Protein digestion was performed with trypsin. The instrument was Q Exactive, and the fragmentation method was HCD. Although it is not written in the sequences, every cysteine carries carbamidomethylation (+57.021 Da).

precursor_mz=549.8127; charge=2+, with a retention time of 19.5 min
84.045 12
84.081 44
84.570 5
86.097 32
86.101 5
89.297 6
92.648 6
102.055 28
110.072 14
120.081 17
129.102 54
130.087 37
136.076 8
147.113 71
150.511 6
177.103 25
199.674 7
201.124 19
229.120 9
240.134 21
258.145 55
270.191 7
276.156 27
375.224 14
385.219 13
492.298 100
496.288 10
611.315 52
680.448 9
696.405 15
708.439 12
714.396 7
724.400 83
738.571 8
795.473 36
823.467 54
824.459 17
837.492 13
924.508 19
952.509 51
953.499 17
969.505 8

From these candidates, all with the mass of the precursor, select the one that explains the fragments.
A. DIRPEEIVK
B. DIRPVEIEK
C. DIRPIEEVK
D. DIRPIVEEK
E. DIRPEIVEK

Choice E, DIRPEIVEK. Matched b and y ion counts: 7 for A, 8 for B, 8 for C, 8 for D and 10 for E.

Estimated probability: 99%
What each peak is: immonium E-H2O at 84.045; immonium K-NH3 at 84.081; immonium L/I at 86.097; immonium E at 102.055; y1-H2O at 129.102; y1-NH3 at 130.087; y1 at 147.113; a2 at 201.124; b2 at 229.120; y2-H2O at 258.145; int IR at 270.191; y2 at 276.156; y3 at 375.224; b3 at 385.219; y8++ at 492.298; int IRPE at 496.288; b5 at 611.315; a6 at 696.405; b6 at 724.400; a7 at 795.473; b7 at 823.467; b8 at 952.509